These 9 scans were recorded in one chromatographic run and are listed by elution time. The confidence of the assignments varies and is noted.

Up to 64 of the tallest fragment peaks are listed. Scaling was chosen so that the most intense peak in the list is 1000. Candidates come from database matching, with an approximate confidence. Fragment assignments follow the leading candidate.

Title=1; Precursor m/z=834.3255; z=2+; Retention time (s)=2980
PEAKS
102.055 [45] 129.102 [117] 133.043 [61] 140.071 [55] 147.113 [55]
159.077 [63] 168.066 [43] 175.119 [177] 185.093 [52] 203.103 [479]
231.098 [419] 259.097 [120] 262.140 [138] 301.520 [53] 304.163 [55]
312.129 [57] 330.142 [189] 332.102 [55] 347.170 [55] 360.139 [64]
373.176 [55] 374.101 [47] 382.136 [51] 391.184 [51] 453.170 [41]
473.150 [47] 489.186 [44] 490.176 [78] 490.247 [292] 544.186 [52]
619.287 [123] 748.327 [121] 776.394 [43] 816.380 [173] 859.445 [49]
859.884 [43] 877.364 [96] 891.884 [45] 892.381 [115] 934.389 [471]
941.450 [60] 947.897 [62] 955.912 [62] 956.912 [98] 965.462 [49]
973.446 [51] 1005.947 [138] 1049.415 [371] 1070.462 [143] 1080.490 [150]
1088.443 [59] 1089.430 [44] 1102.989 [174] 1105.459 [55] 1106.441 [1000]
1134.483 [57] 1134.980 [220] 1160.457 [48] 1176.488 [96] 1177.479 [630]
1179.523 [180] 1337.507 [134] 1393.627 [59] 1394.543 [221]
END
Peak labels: immonium E (102.055), immonium C(cam) (133.043), b2 (159.077), y1 (175.119), y2 (304.163), b4-H2O (312.129), b4 (330.142), int. NGC[+57.0215] (332.102), b5-NH3 (473.150), b5 (490.176), y3 (490.247), b6-NH3 (544.186), y4 (619.287), y5 (748.327), y6 (877.364), y7 (934.389), y8 (1049.415), y9-H2O (1088.443), y9-NH3 (1089.430), y9 (1106.441), y10-NH3 (1160.457), y10 (1177.479), y11 (1337.507), y12 (1394.543)
Match: ASNGC[+57.0215]AGN[+0.9840]GEEEWER selected as M+1 (probable)
Calculated mass: 1665.6325 Da | Share of listed intensity explained: 52% | Source protein: DNA (cytosine-5)-methyltransferase 1 (DNMT1, Q92072)

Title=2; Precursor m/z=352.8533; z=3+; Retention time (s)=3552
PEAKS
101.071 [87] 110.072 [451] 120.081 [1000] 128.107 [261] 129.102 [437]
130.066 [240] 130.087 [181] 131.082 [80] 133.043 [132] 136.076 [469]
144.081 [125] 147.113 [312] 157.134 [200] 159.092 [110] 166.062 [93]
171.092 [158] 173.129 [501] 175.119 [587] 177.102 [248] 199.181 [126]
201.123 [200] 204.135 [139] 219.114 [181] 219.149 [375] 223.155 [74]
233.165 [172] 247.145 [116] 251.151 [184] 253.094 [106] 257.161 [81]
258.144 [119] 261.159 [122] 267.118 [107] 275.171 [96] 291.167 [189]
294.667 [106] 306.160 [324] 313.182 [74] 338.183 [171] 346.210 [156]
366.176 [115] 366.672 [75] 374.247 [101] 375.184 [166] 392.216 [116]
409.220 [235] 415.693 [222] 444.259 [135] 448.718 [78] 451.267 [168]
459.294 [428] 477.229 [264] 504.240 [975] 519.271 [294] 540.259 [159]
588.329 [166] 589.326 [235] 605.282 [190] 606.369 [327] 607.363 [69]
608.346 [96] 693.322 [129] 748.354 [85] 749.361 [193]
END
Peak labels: immonium H (110.072), y1-H2O (129.102), y1-NH3 (130.087), y1 (147.113), immonium W (159.092), a2 (199.181), y2 (204.135), y3 (291.167), y4-NH3 (375.184), y4 (392.216), y7^2 (415.693), y6 (693.322)
Match: LLHDWTSGK (probable)
Calculated mass: 1055.5400 Da | Share of listed intensity explained: 19% | Source protein: G protein nucleolar 3 like (GN3L, A0A8V0X039)

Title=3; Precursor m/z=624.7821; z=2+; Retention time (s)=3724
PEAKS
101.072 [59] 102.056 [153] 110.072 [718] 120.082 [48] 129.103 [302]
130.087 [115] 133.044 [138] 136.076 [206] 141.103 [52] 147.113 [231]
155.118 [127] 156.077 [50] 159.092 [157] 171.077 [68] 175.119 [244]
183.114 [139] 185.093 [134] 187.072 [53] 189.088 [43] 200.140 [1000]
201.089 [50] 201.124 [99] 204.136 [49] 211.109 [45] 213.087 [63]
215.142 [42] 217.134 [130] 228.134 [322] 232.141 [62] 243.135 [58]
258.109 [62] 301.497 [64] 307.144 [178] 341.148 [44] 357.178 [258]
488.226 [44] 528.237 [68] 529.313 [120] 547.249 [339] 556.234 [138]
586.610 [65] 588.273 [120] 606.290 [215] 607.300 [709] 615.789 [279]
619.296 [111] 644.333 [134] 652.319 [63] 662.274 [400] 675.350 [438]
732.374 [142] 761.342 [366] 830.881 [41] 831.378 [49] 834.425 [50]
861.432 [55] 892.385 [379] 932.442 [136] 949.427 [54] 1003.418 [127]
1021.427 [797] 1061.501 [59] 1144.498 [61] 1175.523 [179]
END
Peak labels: immonium E (102.056), y1 (175.119), a2 (200.140), b2-NH3 (211.109), b2 (228.134), y2 (232.141), b3 (357.178), y5 (547.249), y6 (662.274), y7 (761.342), y8 (892.385), y9-H2O (1003.418), y9 (1021.427)
Match: NIEMVDGEQ[+0.9840]GR (probable)
Calculated mass: 1247.5452 Da | Share of listed intensity explained: 40%

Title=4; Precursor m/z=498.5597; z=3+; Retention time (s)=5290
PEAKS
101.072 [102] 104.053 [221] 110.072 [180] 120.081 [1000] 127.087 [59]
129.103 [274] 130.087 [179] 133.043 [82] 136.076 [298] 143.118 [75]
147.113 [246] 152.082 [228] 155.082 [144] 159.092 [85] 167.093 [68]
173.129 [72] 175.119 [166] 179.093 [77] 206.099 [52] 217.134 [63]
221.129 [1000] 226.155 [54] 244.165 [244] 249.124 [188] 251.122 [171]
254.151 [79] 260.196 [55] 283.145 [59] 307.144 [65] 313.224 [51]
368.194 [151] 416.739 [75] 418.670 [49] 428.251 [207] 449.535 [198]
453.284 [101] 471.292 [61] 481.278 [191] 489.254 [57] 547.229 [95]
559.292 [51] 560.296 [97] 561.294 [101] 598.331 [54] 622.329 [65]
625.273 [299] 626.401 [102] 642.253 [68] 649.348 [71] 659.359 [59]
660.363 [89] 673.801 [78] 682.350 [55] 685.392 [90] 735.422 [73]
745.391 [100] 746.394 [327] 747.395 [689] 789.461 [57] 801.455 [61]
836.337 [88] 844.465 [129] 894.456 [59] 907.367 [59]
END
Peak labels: immonium H (110.072), immonium F (120.081), y1-H2O (129.103), y1-NH3 (130.087), immonium C(cam) (133.043), immonium Y (136.076), y1 (147.113), immonium W (159.092), a2 (217.134), int. PGV (254.151), y2 (307.144), y6^2 (418.670), y11^3 (449.535), y8^2 (547.229), y10^2 (625.273), y5 (642.253), y11^2 (673.801), y6 (836.337), y7 (907.367)
Match: FPGVWAH[+57.0215]GDYC[+57.0215]K (favoured)

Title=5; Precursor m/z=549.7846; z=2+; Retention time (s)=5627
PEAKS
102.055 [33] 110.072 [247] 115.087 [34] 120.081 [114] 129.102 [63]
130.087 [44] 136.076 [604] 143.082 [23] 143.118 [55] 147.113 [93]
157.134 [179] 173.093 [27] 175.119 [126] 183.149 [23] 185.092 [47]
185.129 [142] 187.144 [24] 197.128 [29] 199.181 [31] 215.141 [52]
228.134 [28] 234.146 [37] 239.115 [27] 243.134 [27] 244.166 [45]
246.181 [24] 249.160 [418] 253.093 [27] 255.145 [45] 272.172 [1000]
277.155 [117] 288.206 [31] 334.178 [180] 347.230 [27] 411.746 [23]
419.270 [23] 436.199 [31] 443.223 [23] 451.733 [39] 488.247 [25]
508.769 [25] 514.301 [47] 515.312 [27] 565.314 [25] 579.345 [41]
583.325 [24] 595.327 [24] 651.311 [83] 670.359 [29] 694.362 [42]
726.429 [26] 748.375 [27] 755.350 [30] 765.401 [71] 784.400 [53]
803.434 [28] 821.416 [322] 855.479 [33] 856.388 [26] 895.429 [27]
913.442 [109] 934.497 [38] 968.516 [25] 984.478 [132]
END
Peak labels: immonium Y (136.076), y1 (175.119), a2 (249.160), y2-NH3 (255.145), y2 (272.172), b2 (277.155), b3 (334.178), y4 (488.247), y5 (651.311), y7 (821.416), y8 (934.497)
Match: YLGLYTDPR selected as M+1 (secure)
Calculated mass: 1096.5553 Da | Share of listed intensity explained: 54% | Source protein: Solute carrier family 25 member 12 (SLC25A12, A0A8V0ZPU4)

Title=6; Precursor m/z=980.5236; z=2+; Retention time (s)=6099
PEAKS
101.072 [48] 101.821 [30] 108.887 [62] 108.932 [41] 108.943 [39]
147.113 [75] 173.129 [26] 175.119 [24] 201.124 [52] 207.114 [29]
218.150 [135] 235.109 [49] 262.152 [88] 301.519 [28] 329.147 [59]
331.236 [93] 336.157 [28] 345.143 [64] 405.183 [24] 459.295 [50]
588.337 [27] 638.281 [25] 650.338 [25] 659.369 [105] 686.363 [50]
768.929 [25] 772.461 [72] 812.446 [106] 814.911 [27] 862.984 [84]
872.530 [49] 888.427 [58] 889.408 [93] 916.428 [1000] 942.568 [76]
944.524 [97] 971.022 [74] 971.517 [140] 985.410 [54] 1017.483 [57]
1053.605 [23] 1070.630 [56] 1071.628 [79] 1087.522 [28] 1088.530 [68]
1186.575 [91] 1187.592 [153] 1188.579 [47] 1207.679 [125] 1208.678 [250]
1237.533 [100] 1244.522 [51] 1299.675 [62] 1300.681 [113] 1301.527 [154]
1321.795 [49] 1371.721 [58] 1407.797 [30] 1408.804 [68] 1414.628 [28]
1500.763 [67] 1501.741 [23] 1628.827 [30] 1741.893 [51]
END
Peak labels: immonium Q (101.072), y1 (147.113), y2-NH3 (201.124), a2 (207.114), y2 (218.150), b2 (235.109), int. AEQ (329.147), y3 (331.236), b3 (336.157), b4-H2O (405.183), y4 (459.295), y5 (588.337), b6 (638.281), b12^2 (650.338), y6 (659.369), y7 (772.461), b8 (888.427), y9 (942.568), prec-NH3^2 (971.022), prec-NH3^2 M+1 (971.517), y10-NH3 (1053.605), y10 (1070.630), y10 M+1 (1071.628), b10 (1087.522), b10 M+1 (1088.530), b11 (1186.575), y11 (1207.679), y11 M+1 (1208.678), b12 (1299.675), b12 M+1 (1300.681), y13 (1407.797), y13 M+1 (1408.804)
Match: AYTSQSIHQAVIAEQLAK selected as M+2 (secure)
Calculated mass: 1957.0269 Da | Share of listed intensity explained: 44% | Source protein: Conserved oligomeric Golgi complex subunit 5 (COG5, A0A8V0Y2F8)

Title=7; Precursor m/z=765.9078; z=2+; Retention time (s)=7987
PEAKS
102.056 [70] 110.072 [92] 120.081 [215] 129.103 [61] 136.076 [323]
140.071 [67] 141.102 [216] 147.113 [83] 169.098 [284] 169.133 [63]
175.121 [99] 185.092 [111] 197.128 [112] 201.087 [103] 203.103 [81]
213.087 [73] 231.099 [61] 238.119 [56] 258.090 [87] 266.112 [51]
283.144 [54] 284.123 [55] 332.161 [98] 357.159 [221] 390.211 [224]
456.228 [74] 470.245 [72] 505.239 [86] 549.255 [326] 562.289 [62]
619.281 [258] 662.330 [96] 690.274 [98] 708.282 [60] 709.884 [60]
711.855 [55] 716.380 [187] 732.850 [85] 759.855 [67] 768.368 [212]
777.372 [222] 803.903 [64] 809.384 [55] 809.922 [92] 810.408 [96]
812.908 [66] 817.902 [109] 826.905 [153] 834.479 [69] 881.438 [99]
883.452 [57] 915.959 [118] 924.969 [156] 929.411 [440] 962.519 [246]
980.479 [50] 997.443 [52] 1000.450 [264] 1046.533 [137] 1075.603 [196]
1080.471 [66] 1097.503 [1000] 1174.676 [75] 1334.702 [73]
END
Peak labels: y1-H2O (129.103), y1 (147.113), a2 (169.133), b2 (197.128), b3 (357.159), b4 (456.228), y14^2 (716.380), y10 (962.519), y11 (1075.603), y12 (1174.676), y13 (1334.702)
Match: VPC[+57.0215]VLGSSGITDVVK (probable)
Calculated mass: 1529.8123 Da | Share of listed intensity explained: 16% | Source protein: L-lactate dehydrogenase A chain (LDHA, P00340)

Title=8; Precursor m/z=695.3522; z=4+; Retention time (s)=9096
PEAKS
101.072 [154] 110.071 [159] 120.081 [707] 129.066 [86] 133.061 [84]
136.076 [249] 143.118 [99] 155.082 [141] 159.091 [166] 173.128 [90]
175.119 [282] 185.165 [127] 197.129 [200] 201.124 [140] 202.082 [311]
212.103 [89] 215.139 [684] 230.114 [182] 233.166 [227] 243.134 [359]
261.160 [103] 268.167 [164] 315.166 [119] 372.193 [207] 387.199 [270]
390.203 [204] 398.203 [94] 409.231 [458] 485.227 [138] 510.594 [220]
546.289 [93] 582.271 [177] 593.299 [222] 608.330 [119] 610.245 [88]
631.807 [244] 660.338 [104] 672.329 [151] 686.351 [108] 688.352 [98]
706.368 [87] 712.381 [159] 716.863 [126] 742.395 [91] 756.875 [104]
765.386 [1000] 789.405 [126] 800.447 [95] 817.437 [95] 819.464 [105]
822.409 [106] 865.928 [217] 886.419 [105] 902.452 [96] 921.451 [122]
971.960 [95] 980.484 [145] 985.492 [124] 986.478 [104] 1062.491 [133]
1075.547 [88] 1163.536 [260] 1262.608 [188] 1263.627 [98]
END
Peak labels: immonium Q (101.072), immonium H (110.071), immonium F (120.081), int. PG (155.082), int. IS-CO (173.128), y1 (175.119), int. IS (201.124), int. SN (202.082), int. NP (212.103), a2 (215.139), int. TQ (230.114), int. IF-CO (233.166), b2 (243.134), int. IF (261.160), int. PGI (268.167), int. ISN (315.166), b3-H2O (372.193), b3 (390.203), y3 (409.231), y13^3 (510.594), y4 (546.289), y9^2 (582.271), y10^2 (631.807), y5 (660.338), b6-H2O (686.351), y11^2 (688.352), y12^2 (716.863), y13-NH3^2 (756.875), y13^2 (765.386), b7 (817.437), y14^2 (822.409), y15^2 (865.928), y7 (902.452), y16-NH3^2 (921.451), y17-NH3^2 (971.960), y17^2 (980.484), y8 (1062.491), y9 (1163.536), y10 (1262.608)
Match: EIFISNITQSNPGIVTC[+57.0215]LENHPHR selected as M+2 (secure)
Calculated mass: 2775.3762 Da | Share of listed intensity explained: 72% | Source protein: Ubiquitin-like modifier-activating enzyme 6 (UBA6, A0A8V0XNP1)

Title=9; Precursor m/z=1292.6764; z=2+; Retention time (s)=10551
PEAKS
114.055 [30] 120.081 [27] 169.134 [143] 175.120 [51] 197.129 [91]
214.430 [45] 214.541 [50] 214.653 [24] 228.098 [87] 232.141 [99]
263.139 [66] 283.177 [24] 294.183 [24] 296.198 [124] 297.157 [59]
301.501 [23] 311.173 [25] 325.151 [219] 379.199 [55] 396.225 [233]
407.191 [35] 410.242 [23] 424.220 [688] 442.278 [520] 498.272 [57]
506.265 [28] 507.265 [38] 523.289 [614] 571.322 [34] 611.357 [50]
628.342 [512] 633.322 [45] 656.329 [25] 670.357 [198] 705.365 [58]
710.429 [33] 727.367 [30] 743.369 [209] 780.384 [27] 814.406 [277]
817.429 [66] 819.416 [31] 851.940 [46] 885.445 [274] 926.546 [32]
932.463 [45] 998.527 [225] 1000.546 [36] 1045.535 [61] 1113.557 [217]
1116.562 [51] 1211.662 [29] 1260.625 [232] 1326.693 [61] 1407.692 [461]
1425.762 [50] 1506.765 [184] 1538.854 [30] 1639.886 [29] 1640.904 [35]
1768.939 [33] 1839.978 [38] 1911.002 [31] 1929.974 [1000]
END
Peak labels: immonium F (120.081), y2 (294.183), y3-NH3 (424.220), y4 (498.272), y5 (611.357), b7-H2O (656.329), y6 (710.429), b8-H2O (727.367), y11 (1211.662), y12 (1326.693), y13 (1425.762), y14 (1538.854), y15 (1639.886), y16 (1768.939), y17 (1839.978), y18 (1911.002)
Match: TTLTDAAAAETLVDSSEVVVIGFFK (probable)
Calculated mass: 2583.3320 Da | Share of listed intensity explained: 15% | Source protein: Protein disulfide-isomerase (P4HB, P09102)

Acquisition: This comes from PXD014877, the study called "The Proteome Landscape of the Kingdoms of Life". Recorded for this sample: organism: Gallus gallus; fraction: high-pH fraction 7. Proteins were subjected to digestion with trypsin. The spectra come from Q Exactive, and fragmentation was by HCD.